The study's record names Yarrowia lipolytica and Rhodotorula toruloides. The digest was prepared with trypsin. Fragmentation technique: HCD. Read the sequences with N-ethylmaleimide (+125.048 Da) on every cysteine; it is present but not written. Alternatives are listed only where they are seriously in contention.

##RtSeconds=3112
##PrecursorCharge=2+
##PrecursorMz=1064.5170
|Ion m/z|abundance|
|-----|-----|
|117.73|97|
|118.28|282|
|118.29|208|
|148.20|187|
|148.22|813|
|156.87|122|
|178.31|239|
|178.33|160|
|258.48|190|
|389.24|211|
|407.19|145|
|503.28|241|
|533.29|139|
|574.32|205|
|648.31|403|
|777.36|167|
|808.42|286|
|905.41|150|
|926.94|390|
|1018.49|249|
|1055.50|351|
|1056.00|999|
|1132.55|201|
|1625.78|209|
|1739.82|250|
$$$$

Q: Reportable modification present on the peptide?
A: No modification to report.

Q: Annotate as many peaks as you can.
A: 389.24 is y3, 503.28 is y4, 574.32 is y5, 808.42 is y7, 533.29 is b4, 648.31 is b5, 777.36 is b6, 905.41 is b7, 1018.49 is b8, 1132.55 is b9, 1625.78 is b14, 1739.82 is b15, 926.94 is b16^2, 1055.50 is prec-H2O^2, 1056.00 is prec-NH3^2

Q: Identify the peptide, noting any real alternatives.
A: RYVNDEQLNSTSFANLEK
Confidence: high, 99%
Not ruled out: none in contention

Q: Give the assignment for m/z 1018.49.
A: m/z 1018.49 = b8; the first 8 residues (RYVNDEQL), charge 1+.

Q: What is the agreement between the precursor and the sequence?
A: Error -1.8 ppm vs. calculated m/z 1064.5189.